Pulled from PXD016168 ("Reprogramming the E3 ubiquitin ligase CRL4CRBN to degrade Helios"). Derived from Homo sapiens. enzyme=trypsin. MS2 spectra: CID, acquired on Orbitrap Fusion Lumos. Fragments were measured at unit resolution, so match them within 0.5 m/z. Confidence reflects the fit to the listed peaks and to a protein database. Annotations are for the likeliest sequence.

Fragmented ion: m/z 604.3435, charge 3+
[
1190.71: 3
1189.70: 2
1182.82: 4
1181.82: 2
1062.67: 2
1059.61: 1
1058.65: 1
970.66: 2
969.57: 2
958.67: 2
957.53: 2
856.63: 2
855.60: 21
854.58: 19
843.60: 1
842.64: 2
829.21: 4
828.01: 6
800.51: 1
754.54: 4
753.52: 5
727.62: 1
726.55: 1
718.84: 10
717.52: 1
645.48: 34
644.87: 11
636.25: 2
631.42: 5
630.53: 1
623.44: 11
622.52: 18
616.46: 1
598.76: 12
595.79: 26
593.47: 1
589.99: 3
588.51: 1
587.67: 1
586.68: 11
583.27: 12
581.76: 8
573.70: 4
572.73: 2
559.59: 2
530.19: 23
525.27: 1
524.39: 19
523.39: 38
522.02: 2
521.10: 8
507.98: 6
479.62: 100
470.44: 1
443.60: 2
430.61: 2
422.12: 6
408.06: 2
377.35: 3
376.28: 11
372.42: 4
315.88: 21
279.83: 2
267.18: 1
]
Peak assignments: 315.88 [b3++], 372.42 [b4++], 376.28 [y1], 479.62 [b6++], 521.10 [b7-H2O++], 523.39 [y2], 530.19 [b7++], 586.68 [b8-H2O++ or b8-NH3++], 595.79 [b8++], 598.76 [p-H2O+++], 622.52 [y3], 644.87 [b9++], 718.84 [b10++], 753.52 [y4], 854.58 [y5], 957.53 [b6], 969.57 [y6], 1058.65 [b7], 1181.82 [y8], 1189.70 [b8]
Peptide matches: {"(+229.16)-REDIVDTMVFK(+229.16)": "99%"}
Mods: a TMT 6/10/11-plex tag on the N-terminus and a TMT 6/10/11-plex tag on K11; Elemental formula: C75[13C]8H137N17[15N]2O23S; Matched intensity: 63%; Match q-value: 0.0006; Protein match: Ataxin-2-like protein (ATXN2L, Q8WWM7); Residues: 176-186; Organism: Homo sapiens